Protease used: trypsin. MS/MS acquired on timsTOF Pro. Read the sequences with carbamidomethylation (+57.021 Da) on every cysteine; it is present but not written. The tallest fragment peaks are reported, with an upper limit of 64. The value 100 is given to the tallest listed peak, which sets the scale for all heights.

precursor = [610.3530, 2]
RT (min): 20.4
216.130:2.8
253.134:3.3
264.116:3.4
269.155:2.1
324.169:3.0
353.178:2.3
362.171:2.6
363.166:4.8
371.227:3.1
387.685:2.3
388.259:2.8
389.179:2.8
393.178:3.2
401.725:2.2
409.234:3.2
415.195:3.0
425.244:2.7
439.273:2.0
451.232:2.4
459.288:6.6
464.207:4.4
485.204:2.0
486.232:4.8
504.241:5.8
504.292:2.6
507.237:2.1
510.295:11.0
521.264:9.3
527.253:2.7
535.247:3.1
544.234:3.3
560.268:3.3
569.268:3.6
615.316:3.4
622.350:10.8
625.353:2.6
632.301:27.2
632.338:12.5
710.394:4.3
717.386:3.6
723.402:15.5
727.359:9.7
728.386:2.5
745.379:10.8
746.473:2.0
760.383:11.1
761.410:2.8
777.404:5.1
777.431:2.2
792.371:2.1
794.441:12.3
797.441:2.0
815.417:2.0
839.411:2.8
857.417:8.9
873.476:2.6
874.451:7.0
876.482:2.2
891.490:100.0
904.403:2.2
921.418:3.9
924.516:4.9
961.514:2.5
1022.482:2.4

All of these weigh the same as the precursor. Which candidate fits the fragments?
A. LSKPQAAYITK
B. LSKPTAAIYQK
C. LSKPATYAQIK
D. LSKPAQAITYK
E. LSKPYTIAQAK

Chosen: C (LSKPATYAQIK).

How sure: 99%
Ions assigned:
363.166: YAQ internal
371.227: y3-NH3
388.259: y3
459.288: y4
504.241: PATYA internal
510.295: y9++
622.350: y5
632.301: PATYAQ internal
723.402: y6
761.410: b7
777.404: y7-NH3
794.441: y7
815.417: b8-NH3
873.476: y8-H2O
874.451: y8-NH3
891.490: y8